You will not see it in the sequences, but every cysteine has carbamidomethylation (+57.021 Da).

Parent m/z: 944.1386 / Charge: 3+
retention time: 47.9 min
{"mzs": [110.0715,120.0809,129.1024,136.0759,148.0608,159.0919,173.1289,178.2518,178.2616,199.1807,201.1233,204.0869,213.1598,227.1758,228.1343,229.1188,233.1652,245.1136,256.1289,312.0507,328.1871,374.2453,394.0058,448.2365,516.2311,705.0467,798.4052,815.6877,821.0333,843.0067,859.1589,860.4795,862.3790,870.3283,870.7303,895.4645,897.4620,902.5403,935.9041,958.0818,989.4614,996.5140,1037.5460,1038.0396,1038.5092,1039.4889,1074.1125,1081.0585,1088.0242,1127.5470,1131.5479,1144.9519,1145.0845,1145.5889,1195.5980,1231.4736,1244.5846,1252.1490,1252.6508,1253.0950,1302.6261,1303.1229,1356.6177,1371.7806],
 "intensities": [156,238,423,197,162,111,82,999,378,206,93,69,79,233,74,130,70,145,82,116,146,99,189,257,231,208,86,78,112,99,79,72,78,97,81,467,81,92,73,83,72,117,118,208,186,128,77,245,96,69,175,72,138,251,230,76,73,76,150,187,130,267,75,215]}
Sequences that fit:
#1 ILVDQSVVNSGNLLNDMTPPVNPSRE plus a sodium ion in place of a proton (+21.982 Da), site not determined - low, 40%
#2 something unlisted - low, 60%
Ion assignments: y1 148.0608, a2 199.1807, b2 227.1758, internal LVD 328.1871, y8 2+ 448.2365, y7 798.4052, y8 895.4645, y9 996.5140, y20 2+ 1088.0242, y10 1127.5470, y21 2+ 1131.5479, y23-NH3 2+ 1244.5846, y23 2+ 1253.0950, y24 2+ 1302.6261, y24 2+ 13C 1303.1229

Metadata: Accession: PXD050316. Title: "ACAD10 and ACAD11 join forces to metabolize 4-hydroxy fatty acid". Sample source (organism): Homo sapiens. The sample: material: cell lysate affinity pull-down; extract: anti-HA pull-down. Digest: Glu-C. Data were collected with HCD fragmentation on Orbitrap Fusion Lumos.